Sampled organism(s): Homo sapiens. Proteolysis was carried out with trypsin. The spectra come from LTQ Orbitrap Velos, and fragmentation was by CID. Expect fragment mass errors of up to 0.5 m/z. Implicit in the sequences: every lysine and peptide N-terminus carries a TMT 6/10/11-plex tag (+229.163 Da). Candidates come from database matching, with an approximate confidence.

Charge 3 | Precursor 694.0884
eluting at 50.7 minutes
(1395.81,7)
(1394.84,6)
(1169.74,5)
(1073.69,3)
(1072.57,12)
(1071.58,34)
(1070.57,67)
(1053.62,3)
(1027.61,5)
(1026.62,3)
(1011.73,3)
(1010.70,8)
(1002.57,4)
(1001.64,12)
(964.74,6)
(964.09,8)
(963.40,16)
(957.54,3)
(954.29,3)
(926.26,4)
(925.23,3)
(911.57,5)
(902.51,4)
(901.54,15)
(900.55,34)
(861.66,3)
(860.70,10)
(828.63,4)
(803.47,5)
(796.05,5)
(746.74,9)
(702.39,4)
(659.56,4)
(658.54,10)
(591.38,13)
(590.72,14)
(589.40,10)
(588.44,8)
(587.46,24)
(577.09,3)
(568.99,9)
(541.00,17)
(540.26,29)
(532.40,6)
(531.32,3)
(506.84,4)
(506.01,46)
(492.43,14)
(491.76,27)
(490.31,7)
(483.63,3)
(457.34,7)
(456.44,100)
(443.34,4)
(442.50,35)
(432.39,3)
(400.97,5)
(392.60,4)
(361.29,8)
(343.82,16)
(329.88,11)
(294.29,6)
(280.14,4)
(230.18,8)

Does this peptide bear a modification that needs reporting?
Yes. The peptide carries the following: dehydration on S6.

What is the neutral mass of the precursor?
Neutral mass: 2079.243 Da; formula: (m/z − 1.00728) × 3.

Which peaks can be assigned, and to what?
ion	m/z
y3	361.29
y4	490.31
y5	589.40
y6	702.39
y7	803.47
y8	900.55
y9	1001.64
y10	1070.57
y11	1169.74
y13	1394.84
b1	587.46
b1(2+)	294.29
b2(2+)	343.82
b4	911.57
b4(2+)	456.44
b5	1010.70
b5(2+)	506.01
b6(2+)	540.26
b7(2+)	590.72
b10(2+)	746.74
b11(2+)	796.05
b12(2+)	860.70
y9-H2O(2+)	492.43
y10-NH3	1053.62
a2	658.54
b1 13C	588.44
y8 13C	901.54
y9 13C	1002.57
b5 13C	1011.73
y10 13C	1071.58

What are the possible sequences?
- KVPQVS(-h2o)TPTLVEVSR: 0.90